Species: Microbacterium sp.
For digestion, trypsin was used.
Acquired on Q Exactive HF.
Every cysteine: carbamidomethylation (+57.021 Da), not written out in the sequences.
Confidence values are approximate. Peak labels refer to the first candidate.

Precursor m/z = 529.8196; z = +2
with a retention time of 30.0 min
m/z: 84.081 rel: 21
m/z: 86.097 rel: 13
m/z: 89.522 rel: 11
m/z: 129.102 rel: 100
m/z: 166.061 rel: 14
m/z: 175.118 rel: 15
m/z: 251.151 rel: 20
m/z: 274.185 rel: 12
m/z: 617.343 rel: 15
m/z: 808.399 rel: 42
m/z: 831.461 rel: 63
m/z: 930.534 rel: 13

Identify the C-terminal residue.
R (arginine).

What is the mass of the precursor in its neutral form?
1057.625 Da, i.e. (m/z − 1.00728) × 2.

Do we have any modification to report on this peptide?
No modification to report.

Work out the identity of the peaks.
175.118 y(1) +R
617.343 y(5)
831.461 y(7) +TI
930.534 y(8) +V
84.081 K-NH3 immonium
86.097 L/I immonium

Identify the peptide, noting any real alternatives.
KVTINLQSR
Conf.: secure

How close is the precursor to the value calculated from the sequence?
By calculation the m/z is 529.8195, which means an error of +0.2 ppm.

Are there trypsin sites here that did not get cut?
1, located after K1.

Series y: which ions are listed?
y1, y5, y7 and y8.